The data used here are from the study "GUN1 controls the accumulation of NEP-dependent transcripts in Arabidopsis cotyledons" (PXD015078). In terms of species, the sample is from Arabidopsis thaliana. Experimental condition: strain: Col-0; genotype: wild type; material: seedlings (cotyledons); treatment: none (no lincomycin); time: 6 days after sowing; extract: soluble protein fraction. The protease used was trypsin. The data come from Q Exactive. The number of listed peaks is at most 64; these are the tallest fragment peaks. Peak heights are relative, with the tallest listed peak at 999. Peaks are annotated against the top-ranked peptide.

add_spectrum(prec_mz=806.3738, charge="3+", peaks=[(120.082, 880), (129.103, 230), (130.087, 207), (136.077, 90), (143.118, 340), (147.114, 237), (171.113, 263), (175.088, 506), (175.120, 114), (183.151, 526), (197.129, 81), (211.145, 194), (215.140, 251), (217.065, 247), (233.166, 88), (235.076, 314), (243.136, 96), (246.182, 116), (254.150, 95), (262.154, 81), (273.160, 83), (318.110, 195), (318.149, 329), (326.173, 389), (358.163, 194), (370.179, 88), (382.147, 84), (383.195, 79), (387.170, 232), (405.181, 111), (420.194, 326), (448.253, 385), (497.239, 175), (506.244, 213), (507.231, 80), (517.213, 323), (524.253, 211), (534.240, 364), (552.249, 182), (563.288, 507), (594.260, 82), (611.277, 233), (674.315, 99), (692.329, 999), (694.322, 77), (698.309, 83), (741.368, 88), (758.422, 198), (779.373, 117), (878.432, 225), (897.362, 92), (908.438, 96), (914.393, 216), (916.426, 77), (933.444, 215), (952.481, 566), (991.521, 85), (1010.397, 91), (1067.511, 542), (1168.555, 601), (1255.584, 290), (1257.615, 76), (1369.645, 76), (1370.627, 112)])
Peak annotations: 120.082 = immonium F, 129.103 = y1-H2O, 130.087 = y1-NH3, 143.118 = a2, 147.114 = y1, 171.113 = b2, 183.151 = PL-CO internal, 211.145 = PL internal, 215.140 = IE-CO internal, 217.065 = M[+15.9949]S-H2O internal, 235.076 = M[+15.9949]S internal, 243.136 = IE internal, 246.182 = y2, 254.150 = b3-CH4SO, 318.110 = DW[+15.9949] internal, 318.149 = b3, 326.173 = PLD internal, 358.163 = IED internal, 382.147 = M[+15.9949]SF internal, 383.195 = PLDG internal, 387.170 = b4-H2O, 405.181 = b4, 448.253 = y3, 497.239 = PLDGN internal, 524.253 = a5, 534.240 = b5-H2O, 552.249 = b5, 563.288 = y4, 611.277 = PLDGNN internal, 674.315 = y5-H2O, 692.329 = y5, 916.426 = b9-H2O, 933.444 = y16²⁺, 952.481 = y7, 1067.511 = y8, 1168.555 = y9, 1255.584 = y10, 1369.645 = y11
What it could be:
* GLM[+15.9949]SFPLDGNNSTDFIEDW[+15.9949]VK | high, 90%
Modifications: oxidation on M3 and oxidation on W19 | Calculated mass: 2416.0893 Da | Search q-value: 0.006 | Stretches of unproven order: G1-L2, P6-N10, F15-I16